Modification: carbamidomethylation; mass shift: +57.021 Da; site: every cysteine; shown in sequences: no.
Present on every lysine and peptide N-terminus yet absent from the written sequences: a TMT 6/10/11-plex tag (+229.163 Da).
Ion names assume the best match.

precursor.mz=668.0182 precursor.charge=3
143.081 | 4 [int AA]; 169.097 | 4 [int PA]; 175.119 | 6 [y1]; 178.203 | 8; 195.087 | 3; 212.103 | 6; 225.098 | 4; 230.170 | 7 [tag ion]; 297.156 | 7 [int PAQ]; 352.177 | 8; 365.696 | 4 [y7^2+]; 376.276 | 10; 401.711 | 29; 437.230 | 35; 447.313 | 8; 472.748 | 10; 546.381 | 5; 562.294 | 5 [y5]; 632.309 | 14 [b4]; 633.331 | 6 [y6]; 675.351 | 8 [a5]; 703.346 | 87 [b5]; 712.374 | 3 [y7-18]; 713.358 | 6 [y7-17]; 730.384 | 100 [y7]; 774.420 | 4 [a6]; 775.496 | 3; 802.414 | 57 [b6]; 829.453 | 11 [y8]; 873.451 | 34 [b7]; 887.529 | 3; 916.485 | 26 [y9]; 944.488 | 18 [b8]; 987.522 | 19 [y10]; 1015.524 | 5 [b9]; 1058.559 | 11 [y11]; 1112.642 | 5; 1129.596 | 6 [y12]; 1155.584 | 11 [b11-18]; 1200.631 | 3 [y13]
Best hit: EESGAVAAAASVPAQSTAR
ID confidence: 99%
Other contenders: none
PTMs: only the fixed ones
Elemental formula: C80[13C]4H141N24[15N]O31
Precursor error: -0.1 ppm
Matched intensity: 77%
Bonds covered: 12 of 18
Source protein: Apoptosis-associated speck-like protein containing a CARD (Pycard, Q9EPB4)
Residues: 90-108
Organism: Mus musculus
Neutral mass: 2001.033 Da
Order taken from the database: E1-G4, Q15-A18

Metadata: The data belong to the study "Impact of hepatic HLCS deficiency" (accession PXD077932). The sample was prepared from Mus musculus. The sample: run type: fraction series; material: liver; genotype: Hlcs floxed; time: 24 h fasted; tmt mix: eGFP-injected control and iCre-injected Hlcs liver knockout; fraction: 9. The protein sample was treated with trypsin for digestion. The measurements used Orbitrap Fusion Lumos as the mass spectrometer and HCD for fragmentation.